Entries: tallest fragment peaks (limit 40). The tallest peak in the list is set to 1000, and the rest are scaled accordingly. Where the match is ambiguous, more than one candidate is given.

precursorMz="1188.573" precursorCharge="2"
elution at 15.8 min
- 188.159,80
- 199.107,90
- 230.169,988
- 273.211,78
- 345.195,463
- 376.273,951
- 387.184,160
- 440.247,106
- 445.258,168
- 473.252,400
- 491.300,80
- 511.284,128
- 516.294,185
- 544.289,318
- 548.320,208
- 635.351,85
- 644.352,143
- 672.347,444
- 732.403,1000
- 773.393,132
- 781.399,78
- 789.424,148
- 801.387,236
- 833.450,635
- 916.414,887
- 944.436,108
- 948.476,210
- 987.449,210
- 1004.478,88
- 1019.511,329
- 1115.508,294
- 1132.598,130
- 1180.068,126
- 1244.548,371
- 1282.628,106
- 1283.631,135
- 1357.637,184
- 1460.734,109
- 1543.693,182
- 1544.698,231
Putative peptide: (+229.16)-DQAQEDAQEIADTPSGDK(+229.16) [99%]
PTMs: a TMT 6/10/11-plex tag on the N-terminus and a TMT 6/10/11-plex tag on K18 | Elemental formula: C92[13C]8H160N24[15N]2O40 | Theoretical neutral mass: 2375.1494 Da | Explained intensity: 89% | Bonds covered: 17 of 17 | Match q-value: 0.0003 | Precursor neutral mass: 2375.131 Da | Residues the ladder does not order: none
What each peak is: 199.107 [TP internal], 230.169 [cleaved tag], 345.195 [b1], 376.273 [y1], 445.258 [a2], 473.252 [b2], 491.300 [y2], 516.294 [a3], 544.289 [b3], 548.320 [y3], 635.351 [y4], 644.352 [a4], 672.347 [b4], 732.403 [y5], 773.393 [a5], 801.387 [b5], 833.450 [y6], 916.414 [b6], 948.476 [y7], 987.449 [b7], 1019.511 [y8], 1115.508 [b8], 1132.598 [y9], 1180.068 [precursor-17^2], 1244.548 [b9], 1357.637 [b10], 1460.734 [y12], 1543.693 [b12], 1544.698 [b12+i]

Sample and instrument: Digested with trypsin. Tandem mass spectra were obtained by HCD.